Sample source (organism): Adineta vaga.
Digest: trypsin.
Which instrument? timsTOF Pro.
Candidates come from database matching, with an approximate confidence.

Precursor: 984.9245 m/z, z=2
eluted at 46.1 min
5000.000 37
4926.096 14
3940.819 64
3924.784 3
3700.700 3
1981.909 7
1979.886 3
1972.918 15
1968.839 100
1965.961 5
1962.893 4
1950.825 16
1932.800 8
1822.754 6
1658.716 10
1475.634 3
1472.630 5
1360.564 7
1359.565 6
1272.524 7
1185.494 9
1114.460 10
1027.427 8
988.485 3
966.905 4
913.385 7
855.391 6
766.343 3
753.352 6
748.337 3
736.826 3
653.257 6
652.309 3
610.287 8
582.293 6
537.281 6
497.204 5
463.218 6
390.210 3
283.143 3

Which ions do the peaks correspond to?
390.210 is y3 +QSR | 537.281 is y4 +F | 652.309 is y5 +D | 753.352 is y6 +T | 913.385 is y7 +C[Carbamidomethyl] | 1027.427 is y8 +N | 1114.460 is y9 +S | 1185.494 is y10 +A | 1272.524 is y11 +S | 1359.565 is y12 +S | 1472.630 is y13 +I | 736.826 is y13(2+) | 1658.716 is y15 +GE | 497.204 is b4 | 610.287 is b5 +I | 855.391 is b8 +SSA | 766.343 is b7-H2O | 283.143 is a2 | 582.293 is a5 | 1968.839 is prec | 463.218 is int YGEI | 1360.564 is y12+i

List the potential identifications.
FYGEISSASNC[Carbamidomethyl]TDFQSR (confidence 99%)